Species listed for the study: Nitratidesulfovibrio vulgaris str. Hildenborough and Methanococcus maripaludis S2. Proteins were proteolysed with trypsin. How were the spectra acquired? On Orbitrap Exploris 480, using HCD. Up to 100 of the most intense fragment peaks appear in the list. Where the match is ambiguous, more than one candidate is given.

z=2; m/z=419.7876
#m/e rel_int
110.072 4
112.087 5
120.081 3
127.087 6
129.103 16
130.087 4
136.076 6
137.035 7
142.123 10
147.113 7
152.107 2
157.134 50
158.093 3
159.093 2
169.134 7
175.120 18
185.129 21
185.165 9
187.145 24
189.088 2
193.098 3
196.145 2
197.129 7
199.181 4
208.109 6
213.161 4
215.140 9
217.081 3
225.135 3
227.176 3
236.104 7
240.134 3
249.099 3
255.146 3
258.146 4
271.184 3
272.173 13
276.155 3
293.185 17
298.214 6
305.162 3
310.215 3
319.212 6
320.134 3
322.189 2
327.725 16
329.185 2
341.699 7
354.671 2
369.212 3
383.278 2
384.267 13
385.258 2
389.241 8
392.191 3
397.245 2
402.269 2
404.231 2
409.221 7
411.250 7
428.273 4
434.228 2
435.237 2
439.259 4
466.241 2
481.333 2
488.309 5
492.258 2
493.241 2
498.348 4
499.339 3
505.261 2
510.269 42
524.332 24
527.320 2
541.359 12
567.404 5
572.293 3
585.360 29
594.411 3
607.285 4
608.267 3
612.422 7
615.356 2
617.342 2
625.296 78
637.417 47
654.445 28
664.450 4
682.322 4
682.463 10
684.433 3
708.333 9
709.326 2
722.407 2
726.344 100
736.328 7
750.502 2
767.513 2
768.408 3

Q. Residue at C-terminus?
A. R, arginine.

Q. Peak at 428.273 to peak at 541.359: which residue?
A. Subtraction gives 113.086, which matches the residue mass of leucine or isoleucine (L/I) (113.084).

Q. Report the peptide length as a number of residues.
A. It has 7 residues.

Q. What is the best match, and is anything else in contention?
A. AILLRPR
ID confidence: 99%
Close rivals: none

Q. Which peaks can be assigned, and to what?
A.
175.12,y1 +R
272.17,y2 +P
428.27,y3 +R
541.36,y4 +L
271.18,y4^2
654.45,y5 +L
327.73,y5^2
384.27,y6^2 +I
185.13,b2 +AI
298.21,b3 +L
567.40,b5 +LR
664.45,b6 +P
158.09,y1-17
255.15,y2-17
411.25,y3-17
524.33,y4-17
637.42,y5-17
319.21,y5-17^2
750.50,y6-17
157.13,a2
383.28,int LLR
112.09,imm(R-17)
Probably mixed in: ITDTSFR (2+, m/z 420.22): b2 215.14, y2 322.19, y3 409.22, y4 510.27, y5 625.30, y6 726.34